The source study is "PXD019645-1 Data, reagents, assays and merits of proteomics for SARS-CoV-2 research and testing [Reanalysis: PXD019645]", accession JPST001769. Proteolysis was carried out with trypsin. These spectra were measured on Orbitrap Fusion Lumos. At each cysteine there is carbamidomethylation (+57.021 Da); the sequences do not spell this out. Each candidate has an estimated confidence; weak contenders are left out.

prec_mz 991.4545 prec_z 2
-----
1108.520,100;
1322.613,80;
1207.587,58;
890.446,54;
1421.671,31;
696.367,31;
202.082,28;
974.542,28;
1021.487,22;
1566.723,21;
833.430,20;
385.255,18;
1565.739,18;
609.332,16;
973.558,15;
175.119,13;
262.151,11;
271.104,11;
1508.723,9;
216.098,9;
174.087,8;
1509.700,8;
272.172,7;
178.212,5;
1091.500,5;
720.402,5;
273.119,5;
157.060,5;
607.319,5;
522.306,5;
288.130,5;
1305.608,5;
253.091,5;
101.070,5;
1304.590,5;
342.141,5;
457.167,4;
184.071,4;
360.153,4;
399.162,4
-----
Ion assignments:
101.070  immonium Q
174.087  a2
175.119  y1
184.071  b2-H2O
202.082  b2
216.098  int(SQ)
262.151  y2
271.104  b3-H2O
273.119  int(SQG)
360.153  int(SSQG)
399.162  b4-H2O
457.167  b5-NH3
522.306  y4
609.332  y5
696.367  y6
833.430  y7
890.446  y8
1021.487  y9
1091.500  y10-NH3
1108.520  y10
1207.587  y11
1322.613  y12
1421.671  y13
1508.723  y14
1565.739  y15
Candidate: NSSQGSVDVSMGHSSFISR (confidence 0.99)
Formula: C80H128N26O31S; Monoisotopic mass: 1980.8960 Da; Bonds covered: 15 of 18; Observed mass: 1980.894 Da; Order not shown by the fragments: N1-S2, S3-Q4, F16-I17